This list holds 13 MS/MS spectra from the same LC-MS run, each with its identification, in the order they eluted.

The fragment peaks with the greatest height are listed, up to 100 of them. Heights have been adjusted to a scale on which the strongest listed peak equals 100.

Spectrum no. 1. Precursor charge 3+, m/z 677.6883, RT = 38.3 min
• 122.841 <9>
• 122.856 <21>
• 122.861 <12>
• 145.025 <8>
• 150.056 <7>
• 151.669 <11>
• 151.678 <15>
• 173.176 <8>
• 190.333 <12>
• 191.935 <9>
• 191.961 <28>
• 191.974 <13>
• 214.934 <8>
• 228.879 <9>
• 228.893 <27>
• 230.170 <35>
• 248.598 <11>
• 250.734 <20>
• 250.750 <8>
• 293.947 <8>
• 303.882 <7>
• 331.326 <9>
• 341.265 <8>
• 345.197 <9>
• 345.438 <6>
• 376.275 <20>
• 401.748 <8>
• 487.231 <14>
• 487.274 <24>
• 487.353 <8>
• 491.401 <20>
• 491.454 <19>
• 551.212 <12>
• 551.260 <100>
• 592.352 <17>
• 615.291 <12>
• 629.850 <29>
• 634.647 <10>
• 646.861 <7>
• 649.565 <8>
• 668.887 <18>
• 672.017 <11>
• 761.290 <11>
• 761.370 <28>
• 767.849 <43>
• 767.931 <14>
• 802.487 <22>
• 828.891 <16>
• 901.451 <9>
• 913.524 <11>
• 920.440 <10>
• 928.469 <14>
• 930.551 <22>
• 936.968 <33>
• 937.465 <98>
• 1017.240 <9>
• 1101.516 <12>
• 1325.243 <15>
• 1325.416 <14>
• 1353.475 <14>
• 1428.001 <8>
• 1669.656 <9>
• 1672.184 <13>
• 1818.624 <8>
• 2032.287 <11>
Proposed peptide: [+229.1629]-DNQADRGDQPLSEK[+229.1629] 0.90
Assignments:
  230.170 cleaved tag
  345.197 b1
  376.275 y1
  401.748 y5^2
  551.260 b8^2
  592.352 y3
  615.291 b9^2
  629.850 y9^2
  672.017 precursor-17^3
  802.487 y5
  913.524 y6-17
  930.551 y6
  1101.516 b8

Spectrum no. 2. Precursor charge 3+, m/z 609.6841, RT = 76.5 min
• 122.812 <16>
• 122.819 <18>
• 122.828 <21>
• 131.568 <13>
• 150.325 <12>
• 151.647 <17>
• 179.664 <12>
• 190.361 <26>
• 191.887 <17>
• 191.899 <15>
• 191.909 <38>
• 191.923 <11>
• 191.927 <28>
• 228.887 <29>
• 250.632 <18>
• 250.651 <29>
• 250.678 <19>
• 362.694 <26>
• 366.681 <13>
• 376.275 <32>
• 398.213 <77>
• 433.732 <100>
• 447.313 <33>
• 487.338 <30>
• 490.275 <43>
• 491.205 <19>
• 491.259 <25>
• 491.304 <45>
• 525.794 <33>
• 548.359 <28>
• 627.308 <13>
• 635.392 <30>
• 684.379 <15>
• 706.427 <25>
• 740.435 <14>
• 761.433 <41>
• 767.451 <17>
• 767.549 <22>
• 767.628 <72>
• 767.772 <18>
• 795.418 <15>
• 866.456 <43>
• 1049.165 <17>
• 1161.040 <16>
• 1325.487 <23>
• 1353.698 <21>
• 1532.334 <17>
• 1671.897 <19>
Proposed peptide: [+229.1629]-HEEVAALAAASTAK[+229.1629] 0.99
Assignments:
  362.694 b4^2
  376.275 y1
  398.213 b5^2
  433.732 b6^2
  447.313 y2
  490.275 b7^2
  525.794 b8^2
  548.359 y3
  635.392 y4
  706.427 y5
  795.418 b5
  866.456 b6

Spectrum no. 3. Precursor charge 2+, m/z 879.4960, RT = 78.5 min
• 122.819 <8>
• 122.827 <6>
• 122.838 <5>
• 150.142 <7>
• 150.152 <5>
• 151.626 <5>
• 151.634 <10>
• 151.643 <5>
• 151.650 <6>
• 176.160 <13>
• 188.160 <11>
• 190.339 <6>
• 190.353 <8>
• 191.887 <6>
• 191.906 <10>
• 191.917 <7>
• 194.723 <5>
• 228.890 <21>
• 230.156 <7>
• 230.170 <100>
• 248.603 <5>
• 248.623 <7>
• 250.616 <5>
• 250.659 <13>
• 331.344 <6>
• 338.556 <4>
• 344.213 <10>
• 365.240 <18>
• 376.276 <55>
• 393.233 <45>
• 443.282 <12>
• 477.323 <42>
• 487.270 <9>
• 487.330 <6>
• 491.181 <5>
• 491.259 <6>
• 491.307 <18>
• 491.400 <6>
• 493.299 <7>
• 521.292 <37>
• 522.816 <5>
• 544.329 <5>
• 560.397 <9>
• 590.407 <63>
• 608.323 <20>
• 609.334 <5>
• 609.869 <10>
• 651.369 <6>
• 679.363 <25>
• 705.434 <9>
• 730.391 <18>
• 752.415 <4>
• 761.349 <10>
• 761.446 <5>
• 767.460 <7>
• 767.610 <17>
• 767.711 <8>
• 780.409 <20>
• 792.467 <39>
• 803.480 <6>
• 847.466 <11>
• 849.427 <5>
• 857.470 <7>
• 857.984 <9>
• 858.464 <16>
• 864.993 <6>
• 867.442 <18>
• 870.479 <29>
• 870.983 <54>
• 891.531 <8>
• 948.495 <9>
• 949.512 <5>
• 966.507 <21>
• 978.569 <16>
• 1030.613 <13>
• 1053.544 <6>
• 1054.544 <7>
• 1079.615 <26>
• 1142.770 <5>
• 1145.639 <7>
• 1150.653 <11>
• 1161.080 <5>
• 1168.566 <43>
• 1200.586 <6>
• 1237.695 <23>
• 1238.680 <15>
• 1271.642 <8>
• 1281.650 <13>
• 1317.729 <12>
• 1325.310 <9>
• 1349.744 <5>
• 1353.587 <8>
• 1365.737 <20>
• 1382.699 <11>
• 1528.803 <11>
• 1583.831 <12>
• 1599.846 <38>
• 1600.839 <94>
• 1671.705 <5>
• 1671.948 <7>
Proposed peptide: [+229.1629]-YQSATSVSDITK[+229.1629] 0.90
Assignments:
  230.170 cleaved tag
  365.240 a1
  376.276 y1
  393.233 b1
  477.323 y2
  493.299 a2
  521.292 b2
  590.407 y3
  608.323 b3
  651.369 a4
  679.363 b4
  705.434 y4
  752.415 a5
  780.409 b5
  792.467 y5
  849.427 b6-18
  867.442 b6
  870.479 precursor-18^2
  870.983 precursor-17^2
  891.531 y6
  948.495 b7-18
  966.507 b7
  978.569 y7
  1053.544 b8
  1054.544 b8+i
  1079.615 y8
  1150.653 y9
  1168.566 b9
  1237.695 y10
  1281.650 b10
  1365.737 y11
  1382.699 b11

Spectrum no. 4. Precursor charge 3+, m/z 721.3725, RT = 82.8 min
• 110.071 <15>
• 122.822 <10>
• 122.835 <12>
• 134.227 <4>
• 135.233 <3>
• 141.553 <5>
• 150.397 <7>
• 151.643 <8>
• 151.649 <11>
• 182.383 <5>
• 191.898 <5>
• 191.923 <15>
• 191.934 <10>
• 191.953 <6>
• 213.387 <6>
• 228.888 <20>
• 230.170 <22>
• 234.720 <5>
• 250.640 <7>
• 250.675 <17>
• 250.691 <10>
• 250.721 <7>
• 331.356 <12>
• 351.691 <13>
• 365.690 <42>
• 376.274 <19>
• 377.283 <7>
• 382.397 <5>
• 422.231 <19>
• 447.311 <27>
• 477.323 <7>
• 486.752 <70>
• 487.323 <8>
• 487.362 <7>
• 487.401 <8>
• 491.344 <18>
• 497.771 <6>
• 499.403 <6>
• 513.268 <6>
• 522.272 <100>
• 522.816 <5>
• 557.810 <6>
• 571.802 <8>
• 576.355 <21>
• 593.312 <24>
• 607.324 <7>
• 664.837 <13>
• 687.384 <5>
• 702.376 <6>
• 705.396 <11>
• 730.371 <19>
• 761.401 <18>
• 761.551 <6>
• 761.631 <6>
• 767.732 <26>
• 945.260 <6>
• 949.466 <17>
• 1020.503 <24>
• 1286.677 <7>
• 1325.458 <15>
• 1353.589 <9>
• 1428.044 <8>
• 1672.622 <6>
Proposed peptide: [+229.1629]-YEAHLEAVADEEEAK[+229.1629] 0.99
Assignments:
  110.071 H immonium
  230.170 cleaved tag
  365.690 b4^2
  376.274 y1
  422.231 b5^2
  447.311 y2
  486.752 b6^2
  513.268 b7-18^2
  522.272 b2
  571.802 b8^2
  576.355 y3
  593.312 b3
  607.324 b9^2
  664.837 b10^2
  687.384 y4-18
  702.376 a4
  705.396 y4
  730.371 b4
  949.466 y6
  1020.503 y7

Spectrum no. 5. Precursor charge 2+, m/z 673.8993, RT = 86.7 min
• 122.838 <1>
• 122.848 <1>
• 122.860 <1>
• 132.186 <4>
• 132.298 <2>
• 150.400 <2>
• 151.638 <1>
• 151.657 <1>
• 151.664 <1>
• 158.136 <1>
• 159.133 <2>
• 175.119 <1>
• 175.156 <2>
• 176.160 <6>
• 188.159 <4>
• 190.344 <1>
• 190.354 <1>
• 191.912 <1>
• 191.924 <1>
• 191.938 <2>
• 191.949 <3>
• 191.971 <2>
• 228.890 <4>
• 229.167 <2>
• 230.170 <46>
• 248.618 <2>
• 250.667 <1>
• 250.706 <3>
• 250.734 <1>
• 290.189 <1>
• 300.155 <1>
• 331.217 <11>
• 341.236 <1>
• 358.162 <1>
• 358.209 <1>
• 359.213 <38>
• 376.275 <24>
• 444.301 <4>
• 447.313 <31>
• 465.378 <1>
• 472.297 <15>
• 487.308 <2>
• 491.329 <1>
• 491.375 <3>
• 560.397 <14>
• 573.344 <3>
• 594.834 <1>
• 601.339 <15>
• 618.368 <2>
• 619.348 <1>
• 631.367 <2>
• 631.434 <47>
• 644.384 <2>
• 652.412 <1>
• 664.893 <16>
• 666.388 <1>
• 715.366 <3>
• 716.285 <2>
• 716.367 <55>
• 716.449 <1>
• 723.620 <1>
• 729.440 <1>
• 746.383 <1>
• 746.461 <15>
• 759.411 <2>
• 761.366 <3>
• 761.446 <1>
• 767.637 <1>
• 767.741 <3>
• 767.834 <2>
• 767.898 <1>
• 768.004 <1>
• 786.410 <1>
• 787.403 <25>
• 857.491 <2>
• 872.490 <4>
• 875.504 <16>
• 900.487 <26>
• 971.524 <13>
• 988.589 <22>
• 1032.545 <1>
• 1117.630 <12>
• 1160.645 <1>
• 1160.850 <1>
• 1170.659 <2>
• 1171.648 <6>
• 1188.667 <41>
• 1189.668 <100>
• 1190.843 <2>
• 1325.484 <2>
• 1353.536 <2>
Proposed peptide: [+229.1629]-ELEDAIAK[+229.1629] 0.99
Assignments:
  230.170 cleaved tag
  300.155 internal DAI
  331.217 a1
  358.162 internal LED
  359.213 b1
  376.275 y1
  444.301 a2
  447.313 y2
  472.297 b2
  560.397 y3
  573.344 a3
  601.339 b3
  631.434 y4
  664.893 precursor-18^2
  716.367 b4
  729.440 y5-17
  746.461 y5
  759.411 a5
  787.403 b5
  857.491 y6-18
  872.490 a6
  875.504 y6
  900.487 b6
  971.524 b7
  988.589 y7

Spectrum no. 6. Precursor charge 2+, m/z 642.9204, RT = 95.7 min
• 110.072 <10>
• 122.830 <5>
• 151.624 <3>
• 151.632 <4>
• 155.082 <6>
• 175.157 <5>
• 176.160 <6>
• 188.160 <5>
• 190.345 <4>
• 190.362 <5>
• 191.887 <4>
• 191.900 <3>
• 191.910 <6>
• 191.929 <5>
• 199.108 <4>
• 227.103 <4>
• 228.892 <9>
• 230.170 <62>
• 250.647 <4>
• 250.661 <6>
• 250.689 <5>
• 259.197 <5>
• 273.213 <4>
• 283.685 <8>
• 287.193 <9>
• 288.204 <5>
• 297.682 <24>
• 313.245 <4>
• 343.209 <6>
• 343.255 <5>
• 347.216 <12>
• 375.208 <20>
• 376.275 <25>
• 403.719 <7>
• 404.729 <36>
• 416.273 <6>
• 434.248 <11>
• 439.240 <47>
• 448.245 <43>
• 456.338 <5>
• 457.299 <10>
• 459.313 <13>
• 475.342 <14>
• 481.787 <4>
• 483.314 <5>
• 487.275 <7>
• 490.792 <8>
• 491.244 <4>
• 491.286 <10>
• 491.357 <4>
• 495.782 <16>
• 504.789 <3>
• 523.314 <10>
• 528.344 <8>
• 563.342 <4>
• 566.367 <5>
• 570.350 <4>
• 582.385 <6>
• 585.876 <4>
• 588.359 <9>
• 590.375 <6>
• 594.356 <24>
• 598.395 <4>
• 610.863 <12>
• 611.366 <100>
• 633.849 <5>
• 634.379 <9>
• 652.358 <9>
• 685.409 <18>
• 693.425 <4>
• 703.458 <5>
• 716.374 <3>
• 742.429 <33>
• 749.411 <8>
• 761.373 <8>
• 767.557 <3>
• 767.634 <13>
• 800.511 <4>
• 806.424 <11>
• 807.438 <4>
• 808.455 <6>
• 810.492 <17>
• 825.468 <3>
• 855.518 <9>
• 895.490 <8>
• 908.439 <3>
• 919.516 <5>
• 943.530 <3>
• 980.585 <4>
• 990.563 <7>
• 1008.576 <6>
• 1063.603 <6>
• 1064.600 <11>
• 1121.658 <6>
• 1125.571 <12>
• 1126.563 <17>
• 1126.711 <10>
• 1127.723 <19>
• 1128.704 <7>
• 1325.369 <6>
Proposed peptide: [+229.1629]-GPVVIDVK[+229.1629] 0.90
Assignments:
  230.170 cleaved tag
  259.197 a1
  287.193 b1
  376.275 y1
  475.342 y2
  483.314 b3
  582.385 b4
  590.375 y3
  703.458 y4
  810.492 b6

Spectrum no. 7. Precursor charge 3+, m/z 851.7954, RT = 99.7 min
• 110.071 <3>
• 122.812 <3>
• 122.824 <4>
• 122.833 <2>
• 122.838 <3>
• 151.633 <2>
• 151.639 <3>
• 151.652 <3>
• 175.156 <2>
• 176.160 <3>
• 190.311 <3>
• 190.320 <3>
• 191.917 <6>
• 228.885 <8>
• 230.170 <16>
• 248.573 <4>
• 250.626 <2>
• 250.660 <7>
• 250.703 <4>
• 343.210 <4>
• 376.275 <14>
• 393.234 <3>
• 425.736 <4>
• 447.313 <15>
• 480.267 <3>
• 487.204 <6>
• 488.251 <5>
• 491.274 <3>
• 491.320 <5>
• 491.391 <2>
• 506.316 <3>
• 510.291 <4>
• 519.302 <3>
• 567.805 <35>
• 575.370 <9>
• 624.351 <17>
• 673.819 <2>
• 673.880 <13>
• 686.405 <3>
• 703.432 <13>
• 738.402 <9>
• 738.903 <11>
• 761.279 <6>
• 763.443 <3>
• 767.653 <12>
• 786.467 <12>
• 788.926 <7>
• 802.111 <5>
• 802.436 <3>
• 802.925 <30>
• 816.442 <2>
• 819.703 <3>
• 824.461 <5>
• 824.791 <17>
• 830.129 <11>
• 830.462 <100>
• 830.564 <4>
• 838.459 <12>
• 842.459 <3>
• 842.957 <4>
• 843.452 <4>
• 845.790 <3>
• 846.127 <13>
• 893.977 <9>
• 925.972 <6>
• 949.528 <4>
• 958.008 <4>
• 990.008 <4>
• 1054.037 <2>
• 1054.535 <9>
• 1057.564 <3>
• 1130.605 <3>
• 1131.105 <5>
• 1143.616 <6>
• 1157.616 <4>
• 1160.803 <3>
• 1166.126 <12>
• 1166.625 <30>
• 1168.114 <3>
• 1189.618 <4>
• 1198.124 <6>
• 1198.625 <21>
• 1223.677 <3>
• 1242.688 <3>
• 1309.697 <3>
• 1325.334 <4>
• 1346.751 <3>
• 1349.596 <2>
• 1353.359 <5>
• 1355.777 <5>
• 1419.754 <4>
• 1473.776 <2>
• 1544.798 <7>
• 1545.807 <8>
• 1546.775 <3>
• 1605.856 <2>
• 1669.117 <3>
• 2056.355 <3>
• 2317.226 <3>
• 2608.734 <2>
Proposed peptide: [+229.1629]-EESSK[+229.1629]DIVEEVM[+15.9949]QQAK[+229.1629] 0.99
Assignments:
  230.170 cleaved tag
  376.275 y1
  425.736 y5^2
  447.313 y2
  488.251 b2
  510.291 b5^2
  567.805 b6^2
  575.370 y3
  624.351 b7^2
  673.880 b8^2
  686.405 y4-17
  703.432 y4
  738.402 b9^2
  738.903 b9^2+i
  786.467 y5-64
  802.925 b10^2
  830.462 precursor-64^3
  843.452 b11-18^2
  845.790 precursor-18^3
  846.127 precursor-17^3
  925.972 b12^2
  949.528 y6
  990.008 b13^2
  1054.037 b14^2
  1143.616 y8-64
  1189.618 y8-18
  1242.688 y9-64
  1346.751 b8
  1355.777 y10-64
  1419.754 y10

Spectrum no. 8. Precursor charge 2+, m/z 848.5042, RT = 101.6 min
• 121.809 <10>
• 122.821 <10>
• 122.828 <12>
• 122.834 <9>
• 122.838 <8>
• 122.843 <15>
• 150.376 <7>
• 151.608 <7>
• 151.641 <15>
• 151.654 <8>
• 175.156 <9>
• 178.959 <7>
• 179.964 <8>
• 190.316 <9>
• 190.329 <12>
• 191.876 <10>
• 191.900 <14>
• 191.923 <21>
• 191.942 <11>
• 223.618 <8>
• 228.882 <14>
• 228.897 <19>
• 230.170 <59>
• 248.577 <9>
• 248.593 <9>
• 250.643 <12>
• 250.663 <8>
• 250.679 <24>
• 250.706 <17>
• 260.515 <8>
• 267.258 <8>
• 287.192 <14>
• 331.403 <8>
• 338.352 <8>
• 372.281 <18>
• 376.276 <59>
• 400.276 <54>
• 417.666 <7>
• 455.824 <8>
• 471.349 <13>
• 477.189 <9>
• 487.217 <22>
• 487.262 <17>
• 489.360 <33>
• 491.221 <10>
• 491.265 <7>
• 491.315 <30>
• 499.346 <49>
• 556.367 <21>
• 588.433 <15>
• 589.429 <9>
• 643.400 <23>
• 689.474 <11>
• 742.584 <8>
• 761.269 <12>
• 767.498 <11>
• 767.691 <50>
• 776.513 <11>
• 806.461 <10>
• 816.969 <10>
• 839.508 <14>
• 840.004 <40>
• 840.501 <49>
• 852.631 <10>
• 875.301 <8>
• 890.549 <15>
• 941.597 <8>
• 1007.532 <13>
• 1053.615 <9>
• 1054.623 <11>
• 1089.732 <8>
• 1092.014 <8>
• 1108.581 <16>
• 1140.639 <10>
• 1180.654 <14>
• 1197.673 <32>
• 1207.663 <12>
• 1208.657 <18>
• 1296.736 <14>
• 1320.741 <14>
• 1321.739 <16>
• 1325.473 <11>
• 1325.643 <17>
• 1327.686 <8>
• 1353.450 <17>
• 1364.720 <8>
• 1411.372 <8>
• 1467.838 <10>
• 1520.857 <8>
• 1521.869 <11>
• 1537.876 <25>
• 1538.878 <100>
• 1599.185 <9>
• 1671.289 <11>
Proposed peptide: [+229.1629]-GLVGSYNSTVLK[+229.1629] 0.99
Assignments:
  230.170 cleaved tag
  287.192 b1
  372.281 a2
  376.276 y1
  400.276 b2
  471.349 a3
  489.360 y2
  499.346 b3
  556.367 b4
  588.433 y3
  643.400 b5
  689.474 y4
  776.513 y5
  806.461 b6
  839.508 precursor-18^2
  840.004 precursor-17^2
  840.501 precursor-17^2+i
  890.549 y6
  1007.532 b8
  1053.615 y7
  1054.623 y7+i
  1108.581 b9
  1140.639 y8
  1180.654 y9-17
  1197.673 y9
  1207.663 b10
  1208.657 b10+i
  1296.736 y10
  1320.741 b11
  1321.739 b11+i

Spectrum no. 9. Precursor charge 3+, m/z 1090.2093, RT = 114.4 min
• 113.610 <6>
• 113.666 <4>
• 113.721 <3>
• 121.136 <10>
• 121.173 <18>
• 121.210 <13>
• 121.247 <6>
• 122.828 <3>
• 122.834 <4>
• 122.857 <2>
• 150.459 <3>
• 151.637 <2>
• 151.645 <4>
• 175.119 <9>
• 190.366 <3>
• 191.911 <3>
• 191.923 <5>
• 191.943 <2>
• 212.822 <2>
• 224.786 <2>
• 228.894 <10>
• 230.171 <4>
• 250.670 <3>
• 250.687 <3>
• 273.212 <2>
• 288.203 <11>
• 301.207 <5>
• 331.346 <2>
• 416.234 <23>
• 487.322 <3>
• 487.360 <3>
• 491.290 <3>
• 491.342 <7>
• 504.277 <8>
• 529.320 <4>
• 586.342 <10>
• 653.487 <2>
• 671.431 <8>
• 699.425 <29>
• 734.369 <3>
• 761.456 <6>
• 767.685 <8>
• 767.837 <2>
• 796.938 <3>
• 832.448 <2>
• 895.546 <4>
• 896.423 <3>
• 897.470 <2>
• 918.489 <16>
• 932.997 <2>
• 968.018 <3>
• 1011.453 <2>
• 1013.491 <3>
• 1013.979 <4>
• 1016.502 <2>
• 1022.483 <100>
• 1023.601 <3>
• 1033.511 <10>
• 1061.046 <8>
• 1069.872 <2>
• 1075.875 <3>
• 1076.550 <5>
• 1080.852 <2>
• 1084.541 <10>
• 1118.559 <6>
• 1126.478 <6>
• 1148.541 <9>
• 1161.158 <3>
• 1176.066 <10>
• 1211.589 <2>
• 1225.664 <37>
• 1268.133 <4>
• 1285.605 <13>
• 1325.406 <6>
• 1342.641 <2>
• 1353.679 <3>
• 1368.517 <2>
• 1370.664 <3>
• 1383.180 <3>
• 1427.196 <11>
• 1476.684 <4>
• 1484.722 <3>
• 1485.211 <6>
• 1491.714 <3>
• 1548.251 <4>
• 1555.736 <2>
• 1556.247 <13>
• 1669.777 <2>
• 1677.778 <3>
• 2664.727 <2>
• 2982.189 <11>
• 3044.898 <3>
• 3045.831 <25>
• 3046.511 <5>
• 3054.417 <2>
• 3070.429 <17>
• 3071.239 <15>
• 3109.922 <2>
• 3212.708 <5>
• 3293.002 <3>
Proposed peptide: [+229.1629]-ADLGLPVQSDPNRAEAAADDDAITESELR 0.99
Assignments:
  175.119 y1
  230.171 cleaved tag
  273.212 a1
  288.203 y2
  301.207 b1
  416.234 b2
  504.277 y4
  529.320 b3
  586.342 b4
  671.431 a5
  699.425 b5
  734.369 y6
  796.938 b13^2
  832.448 b14^2
  895.546 b7
  918.489 y8
  968.018 b17^2
  1013.979 y19-17^2
  1016.502 y9-17
  1022.483 y19^2
  1023.601 b8
  1033.511 y9
  1061.046 b19^2
  1084.541 precursor-17^3
  1118.559 b20^2
  1148.541 y10
  1176.066 b21^2
  1211.589 b22^2
  1225.664 b10
  1268.133 b23^2
  1285.605 y24^2
  1370.664 y26^2
  1383.180 b25^2
  1427.196 y27^2
  1476.684 y14
  1484.722 y28^2

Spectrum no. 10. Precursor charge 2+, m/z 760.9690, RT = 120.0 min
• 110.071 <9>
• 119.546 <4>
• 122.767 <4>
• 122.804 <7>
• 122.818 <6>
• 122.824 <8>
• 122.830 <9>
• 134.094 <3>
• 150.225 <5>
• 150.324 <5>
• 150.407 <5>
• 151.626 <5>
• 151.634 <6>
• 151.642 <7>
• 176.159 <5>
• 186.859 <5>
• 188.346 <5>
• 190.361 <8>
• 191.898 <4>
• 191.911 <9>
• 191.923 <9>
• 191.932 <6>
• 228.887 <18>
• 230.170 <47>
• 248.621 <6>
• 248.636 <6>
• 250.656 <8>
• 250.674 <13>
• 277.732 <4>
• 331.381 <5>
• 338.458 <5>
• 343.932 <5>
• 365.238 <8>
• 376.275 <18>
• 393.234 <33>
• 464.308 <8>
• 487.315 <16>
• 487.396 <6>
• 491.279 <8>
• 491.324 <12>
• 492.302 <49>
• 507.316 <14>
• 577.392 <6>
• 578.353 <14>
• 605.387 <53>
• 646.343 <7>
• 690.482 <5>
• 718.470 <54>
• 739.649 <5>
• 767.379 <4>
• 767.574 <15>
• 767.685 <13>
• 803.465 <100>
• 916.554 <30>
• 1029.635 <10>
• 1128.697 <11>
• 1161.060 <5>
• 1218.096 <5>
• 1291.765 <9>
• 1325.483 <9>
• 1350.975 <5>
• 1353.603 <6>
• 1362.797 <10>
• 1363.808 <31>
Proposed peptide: [+229.1629]-YVILPQAMK[+229.1629] 0.99
Assignments:
  230.170 cleaved tag
  365.238 a1
  376.275 y1
  393.234 b1
  464.308 a2
  492.302 b2
  507.316 y2
  577.392 a3
  578.353 y3
  605.387 b3
  718.470 b4
  803.465 y5
  916.554 y6
  1029.635 y7
  1128.697 y8

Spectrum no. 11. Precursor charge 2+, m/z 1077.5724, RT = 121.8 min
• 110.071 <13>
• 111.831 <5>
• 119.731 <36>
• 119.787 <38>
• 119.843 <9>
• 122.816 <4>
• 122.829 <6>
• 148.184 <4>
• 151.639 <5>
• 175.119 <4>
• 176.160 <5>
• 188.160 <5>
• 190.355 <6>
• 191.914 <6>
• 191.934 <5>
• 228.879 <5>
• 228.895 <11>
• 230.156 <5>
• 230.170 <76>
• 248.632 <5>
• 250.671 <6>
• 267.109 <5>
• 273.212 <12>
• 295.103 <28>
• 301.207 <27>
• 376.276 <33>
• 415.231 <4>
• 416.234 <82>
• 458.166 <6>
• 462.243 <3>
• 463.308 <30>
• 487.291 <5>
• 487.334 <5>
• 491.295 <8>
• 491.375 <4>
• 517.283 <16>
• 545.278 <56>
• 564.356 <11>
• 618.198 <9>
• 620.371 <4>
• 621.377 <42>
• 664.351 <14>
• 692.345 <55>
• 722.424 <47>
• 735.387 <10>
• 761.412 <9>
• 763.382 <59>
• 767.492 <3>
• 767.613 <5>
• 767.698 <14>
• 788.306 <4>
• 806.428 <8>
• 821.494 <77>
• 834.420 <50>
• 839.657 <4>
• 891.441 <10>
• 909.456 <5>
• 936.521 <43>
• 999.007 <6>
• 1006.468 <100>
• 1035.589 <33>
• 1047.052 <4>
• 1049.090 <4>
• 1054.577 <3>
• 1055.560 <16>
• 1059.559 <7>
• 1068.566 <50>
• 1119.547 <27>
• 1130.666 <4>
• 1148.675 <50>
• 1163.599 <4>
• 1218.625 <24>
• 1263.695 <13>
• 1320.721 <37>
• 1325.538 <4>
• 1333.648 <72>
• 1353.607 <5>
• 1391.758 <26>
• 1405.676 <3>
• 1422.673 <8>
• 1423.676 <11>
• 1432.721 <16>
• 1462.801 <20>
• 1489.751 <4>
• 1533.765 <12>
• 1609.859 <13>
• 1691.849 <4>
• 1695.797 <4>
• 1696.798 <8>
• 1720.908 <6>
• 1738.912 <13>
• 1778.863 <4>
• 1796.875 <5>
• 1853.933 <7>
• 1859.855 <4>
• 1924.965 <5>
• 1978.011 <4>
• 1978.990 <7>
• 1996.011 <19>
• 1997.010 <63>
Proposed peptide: [+229.1629]-ADEFAAGDIVDVTGTSK[+229.1629] 0.99
Assignments:
  230.170 cleaved tag
  273.212 a1
  301.207 b1
  376.276 y1
  416.234 b2
  463.308 y2
  517.283 a3
  545.278 b3
  564.356 y3
  621.377 y4
  664.351 a4
  692.345 b4
  722.424 y5
  735.387 a5
  763.382 b5
  806.428 a6
  821.494 y6
  834.420 b6
  891.441 b7
  936.521 y7
  1006.468 b8
  1035.589 y8
  1068.566 precursor-18^2
  1119.547 b9
  1130.666 y9-18
  1148.675 y9
  1218.625 b10
  1263.695 y10
  1320.721 y11
  1333.648 b11
  1391.758 y12
  1432.721 b12
  1462.801 y13
  1533.765 b13
  1609.859 y14
  1720.908 y15-18
  1738.912 y15
  1778.863 b16
  1853.933 y16

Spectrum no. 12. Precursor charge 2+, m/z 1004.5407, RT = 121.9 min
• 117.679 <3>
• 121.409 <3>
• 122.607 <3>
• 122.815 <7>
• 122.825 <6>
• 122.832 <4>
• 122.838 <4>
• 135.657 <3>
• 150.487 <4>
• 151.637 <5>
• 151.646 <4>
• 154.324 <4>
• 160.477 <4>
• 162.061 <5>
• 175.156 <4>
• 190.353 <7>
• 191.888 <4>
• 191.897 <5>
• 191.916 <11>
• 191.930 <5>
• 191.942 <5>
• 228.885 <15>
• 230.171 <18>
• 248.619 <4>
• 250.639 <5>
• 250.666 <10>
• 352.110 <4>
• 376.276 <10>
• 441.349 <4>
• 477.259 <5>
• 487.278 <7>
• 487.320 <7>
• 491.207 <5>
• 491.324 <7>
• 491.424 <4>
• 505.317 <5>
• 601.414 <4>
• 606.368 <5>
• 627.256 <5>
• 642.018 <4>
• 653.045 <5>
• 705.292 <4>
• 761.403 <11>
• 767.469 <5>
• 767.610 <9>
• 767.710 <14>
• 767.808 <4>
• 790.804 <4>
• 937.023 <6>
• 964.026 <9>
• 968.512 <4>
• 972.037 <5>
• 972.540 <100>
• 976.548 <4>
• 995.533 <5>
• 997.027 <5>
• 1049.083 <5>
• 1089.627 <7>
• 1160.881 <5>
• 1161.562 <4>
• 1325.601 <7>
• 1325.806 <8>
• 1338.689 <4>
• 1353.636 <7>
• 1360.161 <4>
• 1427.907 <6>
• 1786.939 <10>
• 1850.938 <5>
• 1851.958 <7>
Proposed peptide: [+229.1629]-M[+15.9949]NEEAVIEQLTEK[+229.1629] 0.90
Assignments:
  230.171 cleaved tag
  376.276 y1
  505.317 y2
  606.368 y3
  972.540 precursor-64^2
  976.548 y6
  995.533 precursor-18^2
  1089.627 y7
  1161.562 b8

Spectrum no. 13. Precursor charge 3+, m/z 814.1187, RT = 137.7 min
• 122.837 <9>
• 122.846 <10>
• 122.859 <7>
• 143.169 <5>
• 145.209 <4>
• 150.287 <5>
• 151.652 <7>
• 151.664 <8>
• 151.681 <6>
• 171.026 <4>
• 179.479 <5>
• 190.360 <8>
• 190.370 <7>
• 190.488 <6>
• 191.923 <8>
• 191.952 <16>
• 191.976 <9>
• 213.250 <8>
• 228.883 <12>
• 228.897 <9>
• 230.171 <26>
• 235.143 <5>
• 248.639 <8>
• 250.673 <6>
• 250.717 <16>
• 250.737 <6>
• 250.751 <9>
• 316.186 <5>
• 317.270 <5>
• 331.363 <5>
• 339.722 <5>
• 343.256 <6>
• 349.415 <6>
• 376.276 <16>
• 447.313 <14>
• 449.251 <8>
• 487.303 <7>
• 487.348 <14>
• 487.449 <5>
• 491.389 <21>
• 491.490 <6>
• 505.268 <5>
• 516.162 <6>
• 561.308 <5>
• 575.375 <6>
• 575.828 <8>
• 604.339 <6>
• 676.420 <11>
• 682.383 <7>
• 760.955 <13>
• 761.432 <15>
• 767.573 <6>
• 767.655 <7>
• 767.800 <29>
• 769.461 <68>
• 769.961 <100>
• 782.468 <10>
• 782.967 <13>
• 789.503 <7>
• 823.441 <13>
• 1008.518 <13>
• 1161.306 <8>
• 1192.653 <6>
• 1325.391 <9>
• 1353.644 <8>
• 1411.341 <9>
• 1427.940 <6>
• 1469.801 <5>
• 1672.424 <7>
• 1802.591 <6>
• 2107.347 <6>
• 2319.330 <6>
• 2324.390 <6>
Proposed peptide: [+229.1629]-LTSYEGQLADATTALTQAK[+229.1629] 0.90
Assignments:
  230.171 cleaved tag
  343.256 b1
  376.276 y1
  447.313 y2
  575.375 y3
  676.420 y4
  789.503 y5
  823.441 b5
  1008.518 b7
  1192.653 b9

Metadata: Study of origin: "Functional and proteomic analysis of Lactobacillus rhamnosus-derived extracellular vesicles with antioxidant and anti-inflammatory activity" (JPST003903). Species of origin: Lacticaseibacillus rhamnosus. Sample details: strain: BS-Pro-8 (KCTC 15876BP); material: bacterial vesicles (extracellular vesicles and cell-derived vesicles, pooled); method: TMT 6-plex, nano-LC C18, Orbitrap Exploris 480; tmt channels: extracellular vesicles and cell-derived vesicles. Proteolysis was carried out with trypsin. The data were collected using HCD fragmentation.